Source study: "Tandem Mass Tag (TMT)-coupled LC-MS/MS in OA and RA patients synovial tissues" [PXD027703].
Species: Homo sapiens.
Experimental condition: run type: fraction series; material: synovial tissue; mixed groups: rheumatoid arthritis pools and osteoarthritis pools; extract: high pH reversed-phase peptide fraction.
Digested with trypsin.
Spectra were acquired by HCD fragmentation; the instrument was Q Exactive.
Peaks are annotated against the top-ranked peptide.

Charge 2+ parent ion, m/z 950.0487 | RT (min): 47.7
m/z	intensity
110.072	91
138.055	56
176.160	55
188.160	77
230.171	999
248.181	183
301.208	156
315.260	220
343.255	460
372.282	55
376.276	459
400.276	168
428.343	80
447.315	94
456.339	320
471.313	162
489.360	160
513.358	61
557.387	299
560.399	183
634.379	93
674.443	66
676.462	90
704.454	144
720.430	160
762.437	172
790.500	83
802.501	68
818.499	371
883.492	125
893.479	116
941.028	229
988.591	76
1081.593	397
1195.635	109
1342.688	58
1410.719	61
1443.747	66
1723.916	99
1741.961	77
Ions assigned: y1+ +K(+229.16) at 376.276 | y2+ +L at 489.360 | y3+ +A at 560.399 | y4+ +C(+57.02) at 720.430 | y5+ +Y at 883.492 | y7+ +PT at 1081.593 | y8+ +N at 1195.635 | y10+ +TF at 1443.747 | b1+ +(+229.16)-L at 343.255 | b2+ +L at 456.339 | b3+ +T at 557.387 | b4+ +F at 704.454 | b5+ +N at 818.499 | b10+ at 1410.719 | a1+ at 315.260 | a2+ at 428.343 | a4+ at 676.462 | a5+ at 790.500 | intact tag at 230.171
Peptide call: (+229.16)-LLTFNPTYC(+57.02)ALK(+229.16) [0.99]
Mods: a TMT 6/10/11-plex tag on the N-terminus, carbamidomethylation on C9 and a TMT 6/10/11-plex tag on K12
Chemical formula: C83[13C]8H145N17[15N]2O22S
Theoretical neutral mass: 1898.0741 Da
Explained intensity: 68%
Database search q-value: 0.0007
Protein: Ubiquitin conjugation factor E4 A (UBE4A, Q14139)
Order not shown by the fragments: P6-T7